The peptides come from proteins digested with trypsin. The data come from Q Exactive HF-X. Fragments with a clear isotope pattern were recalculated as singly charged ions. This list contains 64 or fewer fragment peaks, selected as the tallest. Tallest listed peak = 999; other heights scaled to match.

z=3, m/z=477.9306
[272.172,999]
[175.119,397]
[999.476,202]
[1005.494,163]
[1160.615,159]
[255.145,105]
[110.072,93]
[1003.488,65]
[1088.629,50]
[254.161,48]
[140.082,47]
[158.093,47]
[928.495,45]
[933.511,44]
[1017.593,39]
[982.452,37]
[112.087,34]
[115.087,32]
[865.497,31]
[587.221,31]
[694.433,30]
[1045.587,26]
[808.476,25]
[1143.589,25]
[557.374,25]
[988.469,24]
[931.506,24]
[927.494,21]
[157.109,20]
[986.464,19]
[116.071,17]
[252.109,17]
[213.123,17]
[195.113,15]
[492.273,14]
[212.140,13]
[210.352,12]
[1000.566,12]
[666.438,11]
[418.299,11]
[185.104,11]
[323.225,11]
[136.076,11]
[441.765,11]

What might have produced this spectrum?
(tmtpro)-LRHNGYDPR, probability 0.99

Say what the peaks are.
110.072 immonium H
112.087 immonium R-NH3
136.076 immonium Y
157.109 y1-H2O
158.093 y1-NH3
175.119 y1
252.109 HN internal
254.161 y2-H2O
255.145 y2-NH3
272.172 y2
418.299 b1
441.765 b5++
557.374 b2-NH3
694.433 b3-NH3
808.476 b4-NH3
865.497 b5-NH3
1017.593 a6
1045.587 b6
1143.589 b7-NH3
1160.615 b7

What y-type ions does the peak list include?
y1 and y2.

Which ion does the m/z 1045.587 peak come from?
Assignment for m/z 1045.587: b6, i.e. the first 6 residues (LRHNGY), charge 1+.

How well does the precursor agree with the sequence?
Using the theoretical m/z of 477.9307, one obtains an error of -0.3 ppm.